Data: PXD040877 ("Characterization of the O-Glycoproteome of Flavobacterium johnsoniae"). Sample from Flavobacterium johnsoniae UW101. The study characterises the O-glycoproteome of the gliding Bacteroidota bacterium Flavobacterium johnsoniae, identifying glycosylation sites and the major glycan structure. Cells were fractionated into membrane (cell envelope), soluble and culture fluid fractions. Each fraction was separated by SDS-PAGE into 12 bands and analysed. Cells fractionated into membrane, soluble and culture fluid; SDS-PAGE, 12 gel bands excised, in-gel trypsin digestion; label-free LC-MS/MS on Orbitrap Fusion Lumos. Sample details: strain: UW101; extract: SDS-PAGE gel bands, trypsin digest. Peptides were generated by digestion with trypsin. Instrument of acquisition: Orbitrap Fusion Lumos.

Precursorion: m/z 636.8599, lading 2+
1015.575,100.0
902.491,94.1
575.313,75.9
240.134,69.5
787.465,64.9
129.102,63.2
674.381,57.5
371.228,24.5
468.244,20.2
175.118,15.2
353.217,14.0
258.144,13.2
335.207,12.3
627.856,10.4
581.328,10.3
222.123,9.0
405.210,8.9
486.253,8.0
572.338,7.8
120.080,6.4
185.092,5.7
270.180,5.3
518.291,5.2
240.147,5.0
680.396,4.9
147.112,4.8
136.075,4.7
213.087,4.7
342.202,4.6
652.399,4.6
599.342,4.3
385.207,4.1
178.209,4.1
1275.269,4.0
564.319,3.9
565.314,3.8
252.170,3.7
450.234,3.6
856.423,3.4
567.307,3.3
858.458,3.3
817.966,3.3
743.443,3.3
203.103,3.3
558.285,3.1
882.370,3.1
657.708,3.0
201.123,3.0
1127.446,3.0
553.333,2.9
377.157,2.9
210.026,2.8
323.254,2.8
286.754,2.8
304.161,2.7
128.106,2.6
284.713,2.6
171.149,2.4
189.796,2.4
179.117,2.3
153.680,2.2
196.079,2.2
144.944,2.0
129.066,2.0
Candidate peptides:
* EKLDLVGLTER (0.99)
PTMs: none
Formula: C55H97N15O19
Calculated mass: 1271.7085 Da
Share of listed intensity explained: 75%
Bonds covered: 10 of 10
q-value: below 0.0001
Protein match: ABC transporter related (Fjoh_4932, A5FA38)
Location: 112-122
Species: Flavobacterium johnsoniae
Precursor neutral mass: 1271.705 Da
Stretches of unproven order: none
Matched peaks: [(1015.58, "y(9)"), (902.49, "y(8)"), (575.31, "y(5)"), (240.13, "b(2)-H2O"), (787.47, "y(7)"), (674.38, "y(6)"), (371.23, "b(3)"), (468.24, "b(4)-H2O"), (175.12, "y(1)"), (353.22, "b(3)-H2O"), (258.14, "b(2)"), (627.86, "prec-H2O++"), (581.33, "b(5)-H2O"), (405.21, "y(3)"), (486.25, "b(4)"), (572.34, "y(10)++"), (270.18, "internal LVG"), (518.29, "y(4)"), (680.40, "b(6)-H2O"), (342.20, "internal LDL"), (599.34, "b(5)"), (385.21, "internal DLVG"), (558.29, "y(5)-NH3"), (304.16, "y(2)")]